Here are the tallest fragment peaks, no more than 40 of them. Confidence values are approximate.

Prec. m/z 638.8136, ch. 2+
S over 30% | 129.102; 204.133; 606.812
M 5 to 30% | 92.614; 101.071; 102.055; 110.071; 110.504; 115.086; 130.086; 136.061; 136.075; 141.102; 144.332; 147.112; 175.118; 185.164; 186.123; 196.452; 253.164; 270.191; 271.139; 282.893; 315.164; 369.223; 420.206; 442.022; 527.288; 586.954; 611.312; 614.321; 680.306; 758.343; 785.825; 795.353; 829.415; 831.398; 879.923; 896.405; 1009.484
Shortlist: {"LRPEDM[+15.9949]VSEGK": 0.99}
PTMs: oxidation on M6
Calculated mass: 1275.6129 Da
Precursor error: -0.2 ppm
Matched intensity: 56%
From protein: Calpastatin (cast, A0A671UB59)
Taxon: Sparus aurata
Order not fixed by the main ion series: L1-R2, P3-D5, S8-E9
Annotation:
| m/z | ion |
|---|---|
| 147.11 | y1 |
| 204.13 | y2 |
| 420.21 | y4 |
| 270.19 | b2 |
| 611.31 | b5 |
| 758.34 | b6 |
| 129.10 | y1-H2O |
| 130.09 | y1-NH3 |
| 186.12 | y2-H2O |
| 315.16 | y3-H2O |
| 253.16 | b2-NH3 |
| 1009.48 | b9-CH4SO |
| 606.81 | prec-CH4SO^2 |
| 102.06 | Imm-E |

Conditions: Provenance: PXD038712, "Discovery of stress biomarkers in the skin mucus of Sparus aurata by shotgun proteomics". Sampled organism(s): Sparus aurata. Recorded for this sample: material: skin mucus; treatment: hypoxia. The digesting enzyme was trypsin. Spectra from Q Exactive.